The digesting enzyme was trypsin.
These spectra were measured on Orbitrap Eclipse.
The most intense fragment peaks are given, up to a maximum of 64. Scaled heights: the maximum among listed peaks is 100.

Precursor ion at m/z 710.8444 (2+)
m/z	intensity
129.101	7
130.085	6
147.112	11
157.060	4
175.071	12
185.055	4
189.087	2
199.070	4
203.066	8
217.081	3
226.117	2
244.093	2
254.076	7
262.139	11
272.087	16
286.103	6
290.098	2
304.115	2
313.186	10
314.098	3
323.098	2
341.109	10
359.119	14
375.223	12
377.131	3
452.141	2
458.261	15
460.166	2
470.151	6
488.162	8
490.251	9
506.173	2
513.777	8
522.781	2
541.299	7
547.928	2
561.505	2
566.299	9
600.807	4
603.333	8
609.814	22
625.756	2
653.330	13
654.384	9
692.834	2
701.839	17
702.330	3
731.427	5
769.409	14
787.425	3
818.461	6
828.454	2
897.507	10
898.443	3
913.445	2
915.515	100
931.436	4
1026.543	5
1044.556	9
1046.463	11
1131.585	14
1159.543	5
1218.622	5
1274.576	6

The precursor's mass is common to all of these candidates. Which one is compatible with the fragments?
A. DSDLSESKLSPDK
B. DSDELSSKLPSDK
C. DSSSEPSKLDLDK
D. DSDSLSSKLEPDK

The answer is C.

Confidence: 99%
Marked peaks: y1-H2O (129.101) | y1-NH3 (130.085) | y1 (147.112) | a2 (175.071) | b2-H2O (185.055) | internal SE-CO (189.087) | internal SE-H2O (199.070) | b2 (203.066) | internal SE (217.081) | y2 (262.139) | b3-H2O (272.087) | internal SSE-H2O (286.103) | b3 (290.098) | internal SSE (304.115) | internal PSK (313.186) | b4-H2O (359.119) | y3 (375.223) | b4 (377.131) | y8 2+ (458.261) | b5-H2O (488.162) | y4 (490.251) | b5 (506.173) | y9-H2O 2+ (513.777) | y9 2+ (522.781) | internal PSKLD (541.299) | y10 2+ (566.299) | y11-H2O 2+ (600.807) | y5 (603.333) | y11 2+ (609.814) | y12 2+ (653.330) | internal PSKLDL (654.384) | parent-H2O 2+ (701.839) | parent-NH3 2+ (702.330) | y6 (731.427) | y7 (818.461) | y8-H2O (897.507) | y8 (915.515) | b9 (931.436) | y9-H2O (1026.543) | y9 (1044.556) | b10 (1046.463) | y10 (1131.585) | b11 (1159.543) | y11 (1218.622) | b12 (1274.576)